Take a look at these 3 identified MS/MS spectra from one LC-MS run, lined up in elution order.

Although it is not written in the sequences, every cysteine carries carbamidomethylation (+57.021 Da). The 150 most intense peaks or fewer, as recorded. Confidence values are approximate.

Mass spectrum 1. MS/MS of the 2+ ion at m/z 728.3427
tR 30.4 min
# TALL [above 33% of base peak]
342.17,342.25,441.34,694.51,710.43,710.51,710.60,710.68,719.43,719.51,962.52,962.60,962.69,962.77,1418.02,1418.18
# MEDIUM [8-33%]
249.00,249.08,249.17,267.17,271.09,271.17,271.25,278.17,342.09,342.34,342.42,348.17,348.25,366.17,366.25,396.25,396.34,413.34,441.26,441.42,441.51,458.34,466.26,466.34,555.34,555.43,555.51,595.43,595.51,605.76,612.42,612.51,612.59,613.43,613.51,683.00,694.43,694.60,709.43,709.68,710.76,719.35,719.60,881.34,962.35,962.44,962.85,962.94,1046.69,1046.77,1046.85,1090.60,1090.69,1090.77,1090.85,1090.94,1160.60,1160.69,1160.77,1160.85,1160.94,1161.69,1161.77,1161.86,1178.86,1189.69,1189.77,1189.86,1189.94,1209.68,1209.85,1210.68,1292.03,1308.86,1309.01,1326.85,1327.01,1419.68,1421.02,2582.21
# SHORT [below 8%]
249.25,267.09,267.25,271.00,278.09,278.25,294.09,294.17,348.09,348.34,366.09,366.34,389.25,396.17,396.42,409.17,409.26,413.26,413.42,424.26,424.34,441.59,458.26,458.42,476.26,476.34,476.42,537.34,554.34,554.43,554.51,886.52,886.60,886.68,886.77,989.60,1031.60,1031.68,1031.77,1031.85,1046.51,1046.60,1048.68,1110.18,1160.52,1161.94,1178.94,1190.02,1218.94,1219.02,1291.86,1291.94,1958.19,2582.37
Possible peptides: {"EHVKPEEAEEMK": 0.90}
PTMs: none | Formula: C61H98N16O23S | Protein: Large ribosomal subunit protein bL12 (rplL, Q6MRX7)
Peak annotations: 249.17 b2-H2O; 267.17 b2; 278.17 y2; 348.25 b3-H2O; 366.25 b3; 476.34 b4-H2O; 595.51 y10²⁺; 719.51 precursor-H2O²⁺; 962.69 y8; 1031.77 b9-H2O; 1090.77 y9; 1160.85 b10-H2O; 1178.86 b10; 1189.69 y10; 1291.94 b11-H2O; 1308.86 y11-H2O; 1327.01 y11

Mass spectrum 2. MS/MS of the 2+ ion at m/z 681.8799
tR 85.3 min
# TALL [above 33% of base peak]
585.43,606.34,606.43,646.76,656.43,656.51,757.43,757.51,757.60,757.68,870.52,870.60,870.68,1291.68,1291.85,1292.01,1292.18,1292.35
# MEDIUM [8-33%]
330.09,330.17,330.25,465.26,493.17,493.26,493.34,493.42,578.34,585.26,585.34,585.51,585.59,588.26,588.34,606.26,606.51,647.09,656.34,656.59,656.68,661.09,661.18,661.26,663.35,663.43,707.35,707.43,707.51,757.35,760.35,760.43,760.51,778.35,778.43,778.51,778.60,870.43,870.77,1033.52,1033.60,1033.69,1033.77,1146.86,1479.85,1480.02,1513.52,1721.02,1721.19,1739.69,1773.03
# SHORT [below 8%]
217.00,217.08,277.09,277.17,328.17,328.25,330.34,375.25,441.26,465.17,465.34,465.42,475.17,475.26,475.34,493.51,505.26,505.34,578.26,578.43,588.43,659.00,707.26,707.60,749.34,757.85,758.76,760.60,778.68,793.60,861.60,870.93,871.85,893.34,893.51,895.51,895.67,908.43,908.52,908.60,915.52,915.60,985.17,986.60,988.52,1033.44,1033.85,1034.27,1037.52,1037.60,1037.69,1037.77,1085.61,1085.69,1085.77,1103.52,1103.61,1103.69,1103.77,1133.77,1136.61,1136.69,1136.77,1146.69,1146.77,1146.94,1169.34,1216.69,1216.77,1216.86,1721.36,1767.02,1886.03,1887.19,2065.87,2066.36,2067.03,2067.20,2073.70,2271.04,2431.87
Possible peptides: {"TDLYITAPLDIK": 0.90}
PTMs: none | Formula: C63H103N13O20 | Protein: OB-fold nucleic acid binding domain protein (TS59_0545, A0AAE2EI10)
Peak annotations: 217.08 b2; 330.17 b3; 375.25 y3; 465.26 a4; 475.26 b4-H2O; 493.26 b4; 578.34 a5; 585.43 y5; 588.34 b5-H2O; 606.34 b5; 656.43 y6; 707.43 b6; 757.51 y7; 760.43 b7-H2O; 778.51 b7; 870.60 y8; 988.52 b9; 1033.69 y9; 1085.61 b10-H2O; 1103.69 b10; 1146.86 y10; 1216.77 b11

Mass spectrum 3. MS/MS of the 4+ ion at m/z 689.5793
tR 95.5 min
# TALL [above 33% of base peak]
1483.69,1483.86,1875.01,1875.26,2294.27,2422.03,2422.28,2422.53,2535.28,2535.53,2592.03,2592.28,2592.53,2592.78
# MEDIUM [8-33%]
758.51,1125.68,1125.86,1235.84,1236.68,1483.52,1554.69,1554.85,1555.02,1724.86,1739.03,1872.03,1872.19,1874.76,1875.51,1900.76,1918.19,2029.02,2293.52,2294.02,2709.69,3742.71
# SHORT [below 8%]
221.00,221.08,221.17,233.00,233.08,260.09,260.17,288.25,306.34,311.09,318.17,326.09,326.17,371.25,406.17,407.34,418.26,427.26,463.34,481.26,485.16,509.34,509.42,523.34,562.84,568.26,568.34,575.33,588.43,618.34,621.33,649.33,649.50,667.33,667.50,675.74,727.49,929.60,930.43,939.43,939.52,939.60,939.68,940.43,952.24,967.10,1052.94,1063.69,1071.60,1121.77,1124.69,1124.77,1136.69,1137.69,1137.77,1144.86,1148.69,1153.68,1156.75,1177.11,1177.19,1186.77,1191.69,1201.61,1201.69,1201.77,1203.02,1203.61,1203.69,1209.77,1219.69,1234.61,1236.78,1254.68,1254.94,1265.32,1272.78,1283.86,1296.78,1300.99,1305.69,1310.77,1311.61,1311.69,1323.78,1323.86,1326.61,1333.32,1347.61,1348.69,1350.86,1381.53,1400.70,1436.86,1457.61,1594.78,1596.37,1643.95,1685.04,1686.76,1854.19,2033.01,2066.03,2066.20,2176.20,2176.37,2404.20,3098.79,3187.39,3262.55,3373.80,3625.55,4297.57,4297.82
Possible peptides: {"YGLENIGHFGLASDCYTHFTSPIR": 0.90}
PTMs: only the fixed ones | Formula: C124H179N33O37S | Protein: Ribonuclease R (rnr, A0AAE2JSU7)
Peak annotations: 1254.68 b12-H2O; 1272.78 b12; 1483.69 y12; 1554.85 y13; 1724.86 y15; 1854.19 y16-H2O; 1872.03 y16; 2066.20 y18; 2293.52 y20; 2422.28 y21; 2535.53 y22; 2592.53 y23

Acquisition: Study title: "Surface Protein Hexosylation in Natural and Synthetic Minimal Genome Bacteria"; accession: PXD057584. Organisms in this study: Mycoplasmoides genitalium G37 and Mycoplasma mycoides subsp. capri str. GM12. The study tests whether the surface protein hexosylation system, which uses hexoses cleaved from exogenous oligosaccharides, is conserved in minimal-genome mycoplasmas, including the synthetic minimal bacterium JCVI-Syn3A. Membrane-enriched proteins were digested and analysed by LC-MS/MS to find hexosylated peptides and sites. The sample: strain: JCVI-Syn3A; material: membrane-enriched cell fraction; genotype: synthetic minimal genome; medium: SP4 medium with 3 mg/mL maltose; time: stationary phase; extract: trypsin/Lys-C digest, C18 cleanup. Digestion: trypsin. Instrument = LTQ Orbitrap Velos Pro. Fragment m/z values are accurate only to about 0.5.